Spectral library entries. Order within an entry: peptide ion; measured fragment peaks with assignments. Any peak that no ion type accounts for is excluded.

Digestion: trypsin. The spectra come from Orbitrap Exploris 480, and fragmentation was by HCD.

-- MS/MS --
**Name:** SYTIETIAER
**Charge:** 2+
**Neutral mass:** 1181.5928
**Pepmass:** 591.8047
m/e | rel. int. | ion
:-: | :-: | :-:
136.076 | 363 | immonium Y
175.119 | 196 | y1
187.144 | 374 | TI-CO internal
215.139 | 143 | TI internal
223.108 | 999 | a2
251.102 | 335 | b2
334.139 | 233 | b3-H2O
352.150 | 209 | b3
375.200 | 107 | y3
447.227 | 99 | b4-H2O
488.284 | 113 | y4
582.801 | 73 | precursor-H2O++
589.330 | 403 | y5
700.362 | 83 | y6-H2O
718.373 | 995 | y6
831.457 | 483 | y7
932.504 | 786 | y8
Posterior probability: 99%

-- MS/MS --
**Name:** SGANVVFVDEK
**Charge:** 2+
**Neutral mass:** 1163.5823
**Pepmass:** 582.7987
m/e | rel. int. | ion
:-: | :-: | :-:
102.055 | 123 | immonium E
117.066 | 84 | a2
129.102 | 316 | y1-H2O
145.061 | 362 | b2
147.113 | 132 | y1
186.087 | 142 | AN internal
216.098 | 202 | b3
258.145 | 127 | y2-H2O
276.155 | 204 | y2
313.114 | 113 | b4-NH3
330.141 | 225 | b4
391.181 | 239 | y3
401.214 | 114 | a5
412.182 | 183 | b5-NH3
429.209 | 214 | b5
490.251 | 179 | y4
637.320 | 619 | y5
736.387 | 999 | y6
835.456 | 278 | y7
949.500 | 242 | y8
Posterior probability: 99%

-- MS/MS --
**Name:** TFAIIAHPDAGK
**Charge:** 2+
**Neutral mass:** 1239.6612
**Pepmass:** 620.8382
m/e | rel. int. | ion
:-: | :-: | :-:
110.071 | 192 | immonium H
120.081 | 228 | immonium F
129.102 | 461 | y1-H2O
147.113 | 244 | y1
221.128 | 999 | a2
249.123 | 686 | b2
275.171 | 170 | y3
320.160 | 791 | b3
433.245 | 211 | b4
487.251 | 616 | y5
496.781 | 144 | y10++
606.304 | 148 | y6-H2O
624.310 | 253 | y6
695.347 | 523 | y7
808.431 | 741 | y8
921.515 | 358 | y9
992.554 | 610 | y10
Posterior probability: 99%